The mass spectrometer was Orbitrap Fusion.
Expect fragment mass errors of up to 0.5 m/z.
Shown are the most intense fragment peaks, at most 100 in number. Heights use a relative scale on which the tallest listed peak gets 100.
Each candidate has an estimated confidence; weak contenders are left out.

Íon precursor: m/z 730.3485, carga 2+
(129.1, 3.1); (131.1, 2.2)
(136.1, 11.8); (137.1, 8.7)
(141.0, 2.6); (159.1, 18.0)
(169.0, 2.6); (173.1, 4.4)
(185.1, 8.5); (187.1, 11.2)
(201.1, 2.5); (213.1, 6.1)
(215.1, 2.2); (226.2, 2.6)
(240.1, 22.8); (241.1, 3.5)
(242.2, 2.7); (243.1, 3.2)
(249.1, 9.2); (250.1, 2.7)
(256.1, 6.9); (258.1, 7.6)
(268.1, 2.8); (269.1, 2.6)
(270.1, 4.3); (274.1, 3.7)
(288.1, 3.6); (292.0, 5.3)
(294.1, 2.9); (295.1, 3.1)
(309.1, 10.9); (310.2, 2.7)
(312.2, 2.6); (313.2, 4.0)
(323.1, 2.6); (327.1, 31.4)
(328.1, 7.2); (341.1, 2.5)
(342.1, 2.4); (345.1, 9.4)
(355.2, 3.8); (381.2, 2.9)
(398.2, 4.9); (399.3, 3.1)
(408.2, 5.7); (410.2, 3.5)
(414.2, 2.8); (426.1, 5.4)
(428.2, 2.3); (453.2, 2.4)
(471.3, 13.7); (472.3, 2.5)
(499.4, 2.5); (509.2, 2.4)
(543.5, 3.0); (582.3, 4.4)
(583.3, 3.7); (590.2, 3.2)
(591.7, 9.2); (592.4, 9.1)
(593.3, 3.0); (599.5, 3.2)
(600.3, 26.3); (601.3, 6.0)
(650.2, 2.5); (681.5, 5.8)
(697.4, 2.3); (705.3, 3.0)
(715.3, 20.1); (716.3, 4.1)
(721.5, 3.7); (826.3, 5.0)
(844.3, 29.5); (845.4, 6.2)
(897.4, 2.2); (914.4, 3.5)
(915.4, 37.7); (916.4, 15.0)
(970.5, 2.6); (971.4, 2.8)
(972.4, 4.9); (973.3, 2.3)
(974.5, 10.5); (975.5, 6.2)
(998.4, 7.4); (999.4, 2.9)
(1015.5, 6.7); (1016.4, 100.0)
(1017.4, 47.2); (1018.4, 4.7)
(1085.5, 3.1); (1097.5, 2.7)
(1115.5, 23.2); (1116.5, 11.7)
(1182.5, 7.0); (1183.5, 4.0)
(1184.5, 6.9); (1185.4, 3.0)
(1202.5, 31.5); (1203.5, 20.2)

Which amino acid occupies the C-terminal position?
Arginine, written R.

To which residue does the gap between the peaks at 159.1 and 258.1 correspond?
Between the peaks lies a gap of 99.0, matching valine (V), for which the residue mass is 99.1.

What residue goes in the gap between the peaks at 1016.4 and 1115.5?
The interval measures 99.1 and matches valine (V), residue mass 99.1.

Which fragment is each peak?
1016.4 = y9, 1017.4 = y9 isotope, 915.4 = y8, 1202.5 = y11, 327.1 = b4-H2O, 844.3 = y7, 600.3 = y5, 1115.5 = y10, 240.1 = b3-H2O, 1203.5 = y11 isotope, 715.3 = y6, 159.1 = b2, 916.4 = y8 isotope, 471.3 = y4, 1116.5 = y10 isotope, 345.1 = b4, 185.1 = y1, 258.1 = b3, 998.4 = y9-H2O, 845.4 = y7 isotope, 601.3 = y5 isotope, 426.1 = b5-H2O, 826.3 = y7-H2O, 582.3 = y5-H2O, 716.3 = y6 isotope, 313.2 = y2, 295.1 = y2-H2O, 414.2 = y3, 971.4 = b10-H2O, 1097.5 = y10-H2O, 141.0 = b2-H2O, 472.3 = y4 isotope, 697.4 = y6-H2O, 131.1 = a2, 897.4 = y8-H2O

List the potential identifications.
* ASVSVTAEDEGTQR[Label:13C(6)15N(4)] [confident]

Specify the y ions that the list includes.
y1, y2, y3, y4, y5, y6, y7, y8, y9, y10 and y11.

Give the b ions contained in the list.
b2, b3 and b4.